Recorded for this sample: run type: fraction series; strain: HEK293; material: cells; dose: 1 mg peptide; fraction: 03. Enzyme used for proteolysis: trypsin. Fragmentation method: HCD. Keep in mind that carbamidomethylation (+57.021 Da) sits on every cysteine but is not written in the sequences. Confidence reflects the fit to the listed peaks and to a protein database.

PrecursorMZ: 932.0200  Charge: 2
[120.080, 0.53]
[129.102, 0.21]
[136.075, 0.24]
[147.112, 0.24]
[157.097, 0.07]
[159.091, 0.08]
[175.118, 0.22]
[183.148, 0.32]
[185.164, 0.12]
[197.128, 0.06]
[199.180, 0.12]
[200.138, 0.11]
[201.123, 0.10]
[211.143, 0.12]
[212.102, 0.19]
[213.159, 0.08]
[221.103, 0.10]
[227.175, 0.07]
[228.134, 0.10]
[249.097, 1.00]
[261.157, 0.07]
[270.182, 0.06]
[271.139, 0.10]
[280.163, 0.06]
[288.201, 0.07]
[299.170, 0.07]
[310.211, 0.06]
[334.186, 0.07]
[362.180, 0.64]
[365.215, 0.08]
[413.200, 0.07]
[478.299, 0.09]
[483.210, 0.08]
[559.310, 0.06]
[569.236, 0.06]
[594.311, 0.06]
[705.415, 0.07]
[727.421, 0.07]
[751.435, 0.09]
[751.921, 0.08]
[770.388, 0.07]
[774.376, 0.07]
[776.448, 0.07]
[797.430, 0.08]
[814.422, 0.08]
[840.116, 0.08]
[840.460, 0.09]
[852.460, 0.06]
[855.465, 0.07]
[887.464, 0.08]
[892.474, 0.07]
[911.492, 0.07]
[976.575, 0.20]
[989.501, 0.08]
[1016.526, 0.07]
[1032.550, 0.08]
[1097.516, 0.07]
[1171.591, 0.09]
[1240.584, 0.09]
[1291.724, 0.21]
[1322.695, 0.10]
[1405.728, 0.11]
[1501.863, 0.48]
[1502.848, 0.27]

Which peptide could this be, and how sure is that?
(pyro)-QHLPLSDLSLAVQLFAK, probability 99%

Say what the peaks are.
120.080 -> imm F; 129.102 -> y1-H2O; 147.112 -> y1; 183.148 -> int. LP-CO; 200.138 -> y2-H2O; 201.123 -> y2-NH3; 211.143 -> int. LP; 221.103 -> a2; 228.134 -> int. VQ; 249.097 -> b2; 261.157 -> int. LF; 299.170 -> int. AVQ; 334.186 -> a3; 362.180 -> b3; 365.215 -> y3; 413.200 -> int. PLSD; 478.299 -> y4; 751.435 -> y14²⁺; 774.376 -> b7; 887.464 -> b8; 976.575 -> y9; 1291.724 -> y12; 1501.863 -> y14